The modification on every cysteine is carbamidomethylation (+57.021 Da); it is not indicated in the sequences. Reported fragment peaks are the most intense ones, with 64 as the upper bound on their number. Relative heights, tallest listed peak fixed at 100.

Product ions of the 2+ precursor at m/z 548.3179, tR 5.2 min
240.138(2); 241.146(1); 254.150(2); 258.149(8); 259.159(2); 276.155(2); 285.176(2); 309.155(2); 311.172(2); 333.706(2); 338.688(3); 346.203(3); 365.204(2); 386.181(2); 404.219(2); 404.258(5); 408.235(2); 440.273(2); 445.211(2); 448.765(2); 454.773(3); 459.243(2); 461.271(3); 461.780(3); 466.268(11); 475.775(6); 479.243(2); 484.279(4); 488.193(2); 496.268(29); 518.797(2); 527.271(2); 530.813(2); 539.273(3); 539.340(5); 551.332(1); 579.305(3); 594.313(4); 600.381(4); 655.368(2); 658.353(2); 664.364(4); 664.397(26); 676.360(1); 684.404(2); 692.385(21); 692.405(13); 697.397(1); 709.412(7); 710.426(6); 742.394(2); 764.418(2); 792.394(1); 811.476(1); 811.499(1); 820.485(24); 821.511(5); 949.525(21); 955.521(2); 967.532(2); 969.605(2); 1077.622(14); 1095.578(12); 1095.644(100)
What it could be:
1. GARPNPVKEK - 99%
Mods: none | Formula: C47H82N16O14 | Monoisotopic mass: 1094.6196 Da | Precursor error: +1.5 ppm | Backbone bonds with an ion: 6 of 9 | Precursor neutral mass: 1094.621 Da
Peaks accounted for:
- y2-H2O, 258.149
- y2, 276.155
- int(NPV), 311.172
- y3, 404.258
- b9-H2O²⁺, 466.268
- y8-NH3²⁺, 475.775
- b5-NH3, 479.243
- y8²⁺, 484.279
- b5, 496.268
- y5, 600.381
- a7, 664.397
- b7, 692.385
- y6-NH3, 697.397
- y7, 811.476
- b8, 820.485
- b9, 949.525

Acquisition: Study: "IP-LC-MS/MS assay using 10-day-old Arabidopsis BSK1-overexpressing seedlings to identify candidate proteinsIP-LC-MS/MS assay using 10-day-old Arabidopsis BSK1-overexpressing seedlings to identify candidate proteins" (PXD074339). The sample comes from Arabidopsis thaliana. The sample: material: seedlings; time: 10 days; extract: anti-GFP immunoprecipitation. The protease here was trypsin. Tandem mass spectra were obtained on timsTOF Pro by means of CID fragmentation.